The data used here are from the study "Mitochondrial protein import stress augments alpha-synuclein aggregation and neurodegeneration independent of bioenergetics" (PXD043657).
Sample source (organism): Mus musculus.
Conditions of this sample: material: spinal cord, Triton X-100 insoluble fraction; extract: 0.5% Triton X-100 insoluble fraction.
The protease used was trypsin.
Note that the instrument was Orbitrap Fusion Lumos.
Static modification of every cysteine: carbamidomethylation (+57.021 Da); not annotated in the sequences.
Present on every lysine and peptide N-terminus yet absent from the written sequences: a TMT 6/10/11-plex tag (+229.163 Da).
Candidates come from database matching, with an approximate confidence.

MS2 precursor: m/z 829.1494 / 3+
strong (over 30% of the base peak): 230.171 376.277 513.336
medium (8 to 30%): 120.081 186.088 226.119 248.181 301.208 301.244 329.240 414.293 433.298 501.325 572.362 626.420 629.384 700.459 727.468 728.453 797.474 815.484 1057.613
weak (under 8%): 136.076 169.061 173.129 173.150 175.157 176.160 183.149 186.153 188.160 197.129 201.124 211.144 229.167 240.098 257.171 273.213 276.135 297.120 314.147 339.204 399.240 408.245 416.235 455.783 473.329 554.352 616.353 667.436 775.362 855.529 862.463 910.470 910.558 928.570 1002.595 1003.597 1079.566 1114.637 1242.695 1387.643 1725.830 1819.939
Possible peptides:
- AISAGVSLEGQQLFQTIHK (0.99)
Elemental formula: C106[13C]8H187N27[15N]2O32
Mass error: +6.3 ppm
Bond coverage: 17 of 18
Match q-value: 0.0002
Protein's organism: Mus musculus
Cleavage: one end was not made by the enzyme
Order not fixed by the main ion series: Q12-L13
Fragment ions:
immonium F: 120.081
int. IS-28: 173.129
int. GQ: 186.088
int. IS: 201.124
whole tag: 230.171
y2^2: 257.171
a1: 273.213
int. FQ: 276.135
b1: 301.208
int. GQQ: 314.147
y1: 376.277
b2: 414.293
a3: 473.329
b3: 501.325
y2: 513.336
b4-18: 554.352
b4: 572.362
y3: 626.420
b5: 629.384
a6: 700.459
y4: 727.468
b6: 728.453
b7-18: 797.474
b7: 815.484
y5: 855.529
b8-18: 910.558
b8: 928.570
y6: 1002.595
b9: 1057.613
b10: 1114.637
b11: 1242.695